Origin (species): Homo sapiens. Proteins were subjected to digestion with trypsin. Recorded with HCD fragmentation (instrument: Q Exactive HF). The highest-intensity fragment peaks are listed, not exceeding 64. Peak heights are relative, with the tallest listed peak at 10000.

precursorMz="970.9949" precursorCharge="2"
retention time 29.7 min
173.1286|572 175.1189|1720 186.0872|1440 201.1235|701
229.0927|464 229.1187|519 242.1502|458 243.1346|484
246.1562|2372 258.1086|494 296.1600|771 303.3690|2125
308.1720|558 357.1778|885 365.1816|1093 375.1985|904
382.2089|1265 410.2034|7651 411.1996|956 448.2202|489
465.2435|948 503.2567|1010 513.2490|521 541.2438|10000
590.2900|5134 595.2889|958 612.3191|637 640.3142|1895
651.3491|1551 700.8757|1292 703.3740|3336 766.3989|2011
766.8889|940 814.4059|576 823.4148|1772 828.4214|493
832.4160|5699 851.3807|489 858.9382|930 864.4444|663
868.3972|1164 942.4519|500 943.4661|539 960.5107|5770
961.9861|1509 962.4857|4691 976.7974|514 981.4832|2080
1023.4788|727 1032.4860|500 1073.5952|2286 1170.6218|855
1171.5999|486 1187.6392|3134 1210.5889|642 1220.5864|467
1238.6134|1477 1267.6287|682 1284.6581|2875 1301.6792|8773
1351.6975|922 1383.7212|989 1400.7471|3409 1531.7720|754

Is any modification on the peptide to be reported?
Yes, it is modified: cyclisation to pyroglutamate on the N-terminus.

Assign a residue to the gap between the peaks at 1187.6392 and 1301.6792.
Measured gap 114.0400 versus residue mass 114.0429: a match to asparagine (N).

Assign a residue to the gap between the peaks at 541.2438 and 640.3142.
The gap is 99.0704, which matches valine (V), residue mass 99.0684.

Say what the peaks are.
- 173.1286: internal IS-CO
- 175.1189: y1
- 186.0872: internal AN
- 201.1235: internal IS
- 229.0927: internal NN
- 243.1346: internal EI
- 246.1562: y2
- 258.1086: internal QE
- 296.1600: b3
- 375.1985: y3
- 382.2089: a4
- 410.2034: b4
- 503.2567: y4
- 513.2490: a5
- 541.2438: b5
- 590.2900: y5
- 612.3191: a6
- 640.3142: b6
- 651.3491: y11²⁺
- 700.8757: y12²⁺
- 703.3740: y6
- 766.3989: y13²⁺
- 814.4059: y7-H2O
- 823.4148: y14²⁺
- 832.4160: y7
- 858.9382: y15²⁺
- 868.3972: b8
- 960.5107: y8
- 961.9861: precursor-H2O²⁺
- 962.4857: precursor-NH3²⁺
- 981.4832: b9
- 1073.5952: y9
- 1170.6218: y10-NH3
- 1187.6392: y10
- 1238.6134: b11
- 1284.6581: y11-NH3
- 1301.6792: y11
- 1351.6975: b12
- 1383.7212: y12-NH3
- 1400.7471: y12

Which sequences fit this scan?
#1 (-17.03)-QLANMVNNLKEISQEAR | 0.99

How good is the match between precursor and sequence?
Error in ppm: -1.7 (calculated m/z 970.9966).

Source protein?
E3 ubiquitin-protein ligase TRIM21 (TRIM21, P19474), residues 68 to 84.